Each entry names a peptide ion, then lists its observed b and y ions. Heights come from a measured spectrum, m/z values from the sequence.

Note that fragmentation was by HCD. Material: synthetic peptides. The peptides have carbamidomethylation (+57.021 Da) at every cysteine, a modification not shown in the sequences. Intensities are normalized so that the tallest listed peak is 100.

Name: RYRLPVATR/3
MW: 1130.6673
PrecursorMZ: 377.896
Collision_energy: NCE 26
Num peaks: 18
174.106 3 y(3) 2+
175.119 37 y(1)
238.640 86 b(3) 2+
272.166 41 y(5) 2+
276.167 9 y(2)
295.182 22 b(4) 2+
328.708 4 y(6) 2+
343.708 5 b(5) 2+
347.204 81 y(3)
393.243 10 b(6) 2+
406.759 5 y(7) 2+
428.761 32 b(7) 2+
446.272 39 y(4)
476.273 4 b(3)
479.285 43 b(8) 2+
488.290 73 y(8) 2+
543.325 100 y(5)
656.409 24 y(6)

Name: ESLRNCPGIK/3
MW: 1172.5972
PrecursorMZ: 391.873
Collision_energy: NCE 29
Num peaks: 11
147.113 52 y(1)
207.639 17 y(4) 2+
260.197 17 y(2)
287.655 1 y(5) 2+
317.218 46 y(3)
414.271 100 y(4)
422.727 25 y(7) 2+
479.269 12 y(8) 2+
522.785 23 y(9) 2+
574.302 4 y(5)
688.345 6 y(6)

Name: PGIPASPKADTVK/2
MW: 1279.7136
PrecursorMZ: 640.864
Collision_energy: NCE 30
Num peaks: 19
147.113 18 y(1)
155.081 60 b(2)
246.181 2 y(2)
268.166 39 b(3)
347.229 6 y(3)
365.218 2 b(4)
423.240 5 y(8) 2+
436.255 2 b(5)
507.285 98 y(10) 2+
523.287 3 b(6)
533.293 3 y(5)
563.827 8 y(11) 2+
592.338 3 y(12) 2+
758.441 14 y(7)
845.473 11 y(8)
916.510 8 y(9)
1013.563 100 y(10)
1035.547 2 b(11)
1183.668 3 y(12)

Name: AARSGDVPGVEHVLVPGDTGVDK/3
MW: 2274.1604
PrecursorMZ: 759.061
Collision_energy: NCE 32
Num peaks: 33
147.113 10 y(1)
262.140 16 y(2)
299.183 2 b(3)
361.208 1 y(3)
406.206 4 b(9) 2+
418.230 5 y(4)
455.741 3 b(10) 2+
519.277 20 y(5)
520.262 8 b(11) 2+
558.263 25 b(6)
588.791 100 b(12) 2+
618.833 8 y(12) 2+
634.304 3 y(6)
638.326 57 b(13) 2+
657.331 18 b(7)
691.326 4 y(7)
694.868 47 b(14) 2+
744.402 25 b(15) 2+
788.378 93 y(8)
809.925 2 y(16) 2+
811.406 11 b(9)
859.460 2 y(17) 2+
878.952 4 b(18) 2+
887.447 19 y(9)
910.474 12 b(10)
1000.531 29 y(10)
1007.521 4 b(21) 2+
1039.517 52 b(11)
1065.035 2 b(22) 2+
1099.599 11 y(11)
1176.576 3 b(12)
1236.658 4 y(12)
1487.797 3 b(15)

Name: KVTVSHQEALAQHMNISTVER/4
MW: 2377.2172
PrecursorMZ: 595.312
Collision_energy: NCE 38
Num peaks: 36
175.119 56 y(1)
228.171 6 b(2)
296.158 5 y(5) 2+
304.162 5 y(2)
326.692 7 b(6) 2+
390.722 11 b(7) 2+
403.230 9 y(3)
455.243 14 b(8) 2+
477.256 5 b(13) 3+
490.762 23 b(9) 2+
504.278 18 y(4)
543.772 41 y(9) 2+
547.304 14 b(10) 2+
576.290 4 y(15) 3+
582.822 12 b(11) 2+
591.310 78 y(5)
621.976 10 y(16) 3+
643.320 15 y(11) 2+
650.987 10 y(17) 3+
652.378 13 b(6)
699.862 9 y(12) 2+
704.394 35 y(6)
717.692 10 y(19) 3+
735.376 16 b(20) 3+
735.380 16 y(13) 2+
799.901 12 y(14) 2+
818.437 100 y(7)
863.931 8 y(15) 2+
932.460 9 y(16) 2+
949.477 79 y(8)
975.976 6 y(17) 2+
1086.536 31 y(9)
1164.637 8 b(11)
1214.595 10 y(10)
1285.632 10 y(11)
1398.716 4 y(12)

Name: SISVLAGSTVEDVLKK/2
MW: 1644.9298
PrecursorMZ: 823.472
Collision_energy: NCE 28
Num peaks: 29
147.113 10 y(1)
201.123 22 b(2)
275.208 9 y(2)
288.155 24 b(3)
387.224 29 b(4)
388.292 9 y(3)
487.360 10 y(4)
500.308 16 b(5)
538.303 3 y(10) 2+
571.345 7 b(6)
573.822 7 y(11) 2+
602.387 6 y(5)
628.366 2 b(7)
630.364 22 y(12) 2+
679.898 15 y(13) 2+
715.398 2 b(8)
723.414 47 y(14) 2+
731.430 9 y(6)
779.956 2 y(15) 2+
816.446 1 b(9)
830.498 10 y(7)
931.546 16 y(8)
1018.578 21 y(9)
1075.599 100 y(10)
1146.636 91 y(11)
1159.584 2 b(12)
1259.721 52 y(12)
1358.789 5 y(13)
1445.821 12 y(14)

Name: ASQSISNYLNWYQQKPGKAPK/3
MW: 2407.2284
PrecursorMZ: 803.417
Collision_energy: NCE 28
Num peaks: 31
147.113 2 y(1)
159.076 8 b(2)
244.166 15 y(2)
287.135 7 b(3)
315.203 10 y(3)
363.237 1 y(7) 2+
374.167 19 b(4)
443.298 1 y(4)
487.251 5 b(5)
491.296 1 y(9) 2+
500.319 1 y(5)
572.827 4 y(10) 2+
574.283 2 b(6)
597.372 23 y(6)
665.867 5 y(11) 2+
688.326 1 b(7)
722.888 14 y(12) 2+
725.467 6 y(7)
779.430 19 y(13) 2+
853.525 5 y(8)
860.962 15 y(14) 2+
917.984 18 y(15) 2+
961.500 100 y(16) 2+
981.584 6 y(9)
1018.042 30 y(17) 2+
1061.558 45 y(18) 2+
1125.587 5 y(19) 2+
1144.647 7 y(10)
1330.727 3 y(11)
1444.770 3 y(12)
1557.854 1 y(13)

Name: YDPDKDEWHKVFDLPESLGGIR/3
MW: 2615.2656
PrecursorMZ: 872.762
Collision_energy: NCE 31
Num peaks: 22
175.119 18 y(1)
279.098 16 b(2)
402.246 7 y(4)
414.732 19 y(8) 2+
515.330 5 y(5)
602.362 16 y(6)
657.791 11 b(10) 2+
707.325 10 b(11) 2+
715.904 8 y(13) 2+
731.405 7 y(7)
828.457 100 y(8)
838.373 6 b(13) 2+
894.915 6 b(14) 2+
941.541 35 y(9)
999.508 8 y(17) 2+
1056.568 22 y(10)
1063.555 8 y(18) 2+
1136.531 5 b(19) 2+
1169.595 17 y(20) 2+
1203.637 46 y(11)
1302.705 32 y(12)
1430.800 5 y(13)